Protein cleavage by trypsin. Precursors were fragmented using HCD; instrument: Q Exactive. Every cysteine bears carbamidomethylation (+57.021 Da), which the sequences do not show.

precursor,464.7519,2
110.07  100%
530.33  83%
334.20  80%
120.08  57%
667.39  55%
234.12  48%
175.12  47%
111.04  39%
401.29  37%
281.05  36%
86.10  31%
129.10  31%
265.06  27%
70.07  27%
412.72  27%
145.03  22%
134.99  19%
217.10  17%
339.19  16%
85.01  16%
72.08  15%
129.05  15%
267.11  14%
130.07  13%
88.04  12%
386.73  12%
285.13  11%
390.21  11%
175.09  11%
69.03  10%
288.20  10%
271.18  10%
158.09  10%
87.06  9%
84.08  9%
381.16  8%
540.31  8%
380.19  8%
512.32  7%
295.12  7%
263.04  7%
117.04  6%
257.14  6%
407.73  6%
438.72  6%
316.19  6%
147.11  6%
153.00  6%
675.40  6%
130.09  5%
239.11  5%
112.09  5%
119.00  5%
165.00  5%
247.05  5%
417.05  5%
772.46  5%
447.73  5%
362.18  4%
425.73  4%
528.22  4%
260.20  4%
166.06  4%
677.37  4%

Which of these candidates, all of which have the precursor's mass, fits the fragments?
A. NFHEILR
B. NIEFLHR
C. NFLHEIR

Select A (NFHEILR).

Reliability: very high, 99%
Ions assigned: 110.07 = imm. H, 530.33 = y4, 334.20 = y5++, 120.08 = imm. F, 667.39 = y5, 234.12 = a2, 175.12 = y1, 401.29 = y3, 86.10 = imm. L/I, 267.11 = int. HE, 285.13 = int. FH, 288.20 = y2, 271.18 = y2-NH3, 158.09 = y1-NH3, 87.06 = a1, 381.16 = b3-H2O, 380.19 = int. HEI, 512.32 = y4-H2O, 257.14 = int. FH-CO, 407.73 = y6++, 239.11 = int. HE-CO, 112.09 = imm. R-NH3, 362.18 = int. HEI-H2O, 528.22 = b4